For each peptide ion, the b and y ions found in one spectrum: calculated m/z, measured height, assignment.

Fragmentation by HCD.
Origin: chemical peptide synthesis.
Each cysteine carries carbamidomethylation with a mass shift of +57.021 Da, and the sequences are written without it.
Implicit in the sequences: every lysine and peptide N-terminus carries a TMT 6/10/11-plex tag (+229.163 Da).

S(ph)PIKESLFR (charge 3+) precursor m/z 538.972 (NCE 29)
175.119 12 y1
322.187 1 y2
397.169 36 b1
482.785 6 b4^2
504.806 9 y6^2
522.303 7 y4
547.307 12 b5^2
590.823 2 b6^2
607.305 1 b3
609.874 100 y8^2
647.365 6 b7^2
651.346 2 y5
720.899 7 b8^2

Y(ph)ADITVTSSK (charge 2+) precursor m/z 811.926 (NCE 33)
376.276 28 y1
463.308 24 y2
473.200 30 b1
544.237 16 b2
550.340 30 y3
651.387 60 y4
659.264 100 b3
750.456 27 y5
851.504 46 y6
873.396 16 b5
964.588 50 y7
972.464 13 b6
1073.512 3 b7
1079.615 12 y8
1150.652 16 y9
1247.576 2 b9

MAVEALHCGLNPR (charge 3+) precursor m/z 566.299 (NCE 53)
175.119 18 y1
272.172 20 y2
361.211 56 b1
386.215 3 y3
432.248 100 b2
499.299 3 y4
531.316 59 b3
556.320 12 y5
660.359 73 b4
716.351 17 y6
731.396 20 b5
844.480 3 b6
853.410 3 y7
1037.531 1 y9

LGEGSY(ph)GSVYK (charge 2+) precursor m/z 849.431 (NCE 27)
343.254 82 b1
376.276 84 y1
400.276 28 b2
529.318 100 b3
539.339 52 y2
586.340 17 b4
638.407 10 y3
673.372 10 b5
678.308 3 y10^2
725.440 5 y4
782.461 11 y5
916.401 4 b6
973.423 2 b7
1025.491 3 y6
1060.455 2 b8
1112.523 4 y7
1159.523 7 b9
1169.544 23 y8
1298.587 2 y9
1322.587 9 b10
1355.608 14 y10

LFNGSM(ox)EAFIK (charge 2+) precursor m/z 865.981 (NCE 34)
343.254 73 b1
376.276 100 y1
489.360 36 y2
490.323 38 b2
604.366 23 b3
636.428 30 y3
661.387 12 b4
707.465 27 y4
748.419 16 b5
836.508 18 y5
1024.497 7 b7
1095.534 5 b8
1127.597 4 y8
1241.640 4 y9
1242.603 8 b9
1355.687 3 b10
1388.708 3 y10

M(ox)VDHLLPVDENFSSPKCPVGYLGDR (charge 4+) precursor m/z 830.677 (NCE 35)
175.119 21 y1
347.167 5 y3
364.684 100 b4^2
377.206 2 b1
421.226 41 b5^2
460.251 5 y4
476.274 3 b2
477.768 11 b6^2
526.294 1 b7^2
591.301 22 b3
623.315 3 y5
633.342 1 b9^2
680.336 11 y6
697.863 2 b10^2
728.360 46 b4
745.903 15 y11^2
754.884 1 b11^2
789.419 9 y12^2
832.935 12 y13^2
841.444 13 b5
876.457 11 y8
906.469 9 y14^2
954.528 15 b6
963.491 7 y15^2
963.977 17 b15^2
1028.012 9 y16^2
1036.488 6 y9
1085.526 12 y17^2
1135.060 5 y18^2
1183.586 25 y19^2
1240.128 2 y20^2
1490.799 7 y11
1508.762 1 b11
1577.831 2 y12
1664.863 2 y13

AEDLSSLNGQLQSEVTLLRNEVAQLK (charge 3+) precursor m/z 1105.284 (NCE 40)
301.207 24 b1
376.276 45 y1
430.250 17 b2
489.360 17 y2
545.277 100 b3
658.361 15 b4
688.456 18 y4
745.393 30 b5
807.001 17 y12^2
832.425 36 b6
945.509 22 b7
979.068 12 y15^2
1030.609 12 y7
1059.552 15 b8
1128.150 13 y18^2
1185.171 12 y19^2
1244.632 19 b10
1285.229 13 y21^2
1357.716 10 b11
1413.246 11 b24^2

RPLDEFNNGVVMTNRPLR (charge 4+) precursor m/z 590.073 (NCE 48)
175.119 54 y1
193.639 6 b1^2
242.166 1 b2^2
271.182 7 y4^2
288.203 3 y2
298.708 5 b3^2
328.204 3 y5^2
356.221 100 b4^2
378.727 3 y6^2
385.256 34 y3
386.271 15 b1
420.742 41 b5^2
444.248 7 y7^2
483.324 2 b2
493.782 10 y8^2
494.277 24 b6^2
543.316 3 y9^2
551.298 57 b7^2
571.827 6 y10^2
596.408 4 b3
608.320 21 b8^2
636.830 29 b9^2
685.870 3 y12^2
686.365 5 b10^2
711.435 15 b4
756.448 2 y6
759.404 2 y13^2
823.925 1 y14^2
840.478 6 b5
887.488 2 y7
986.556 3 y8
987.546 4 b6
1101.589 4 b7
1272.653 3 b9

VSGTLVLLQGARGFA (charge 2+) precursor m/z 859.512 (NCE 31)
237.123 4 y2
329.239 100 b1
416.271 46 b2
473.292 17 b3
574.340 34 b4
578.305 20 y6
687.424 40 b5
706.363 15 y7
712.943 55 b12^2
741.454 9 b13^2
786.492 66 b6
814.988 31 b14^2
819.447 21 y8
899.576 50 b7
932.531 30 y9
1012.660 31 b8
1031.600 17 y10
1140.719 17 b9
1144.684 13 y11
1245.731 6 y12
1268.778 5 b11
1302.753 22 y13
1389.785 44 y14

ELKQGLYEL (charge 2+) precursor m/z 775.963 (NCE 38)
132.102 2 y1
261.145 2 y2
359.213 33 b1
424.208 2 y3
472.297 15 b2
479.310 27 b4^2
507.821 71 b5^2
564.363 100 b6^2
645.895 70 b7^2
710.416 72 b8^2
722.372 1 y6
829.555 6 b3
957.613 4 b4
1014.635 6 b5
1079.630 6 y7
1127.719 5 b6
1192.714 7 y8
1290.782 1 b7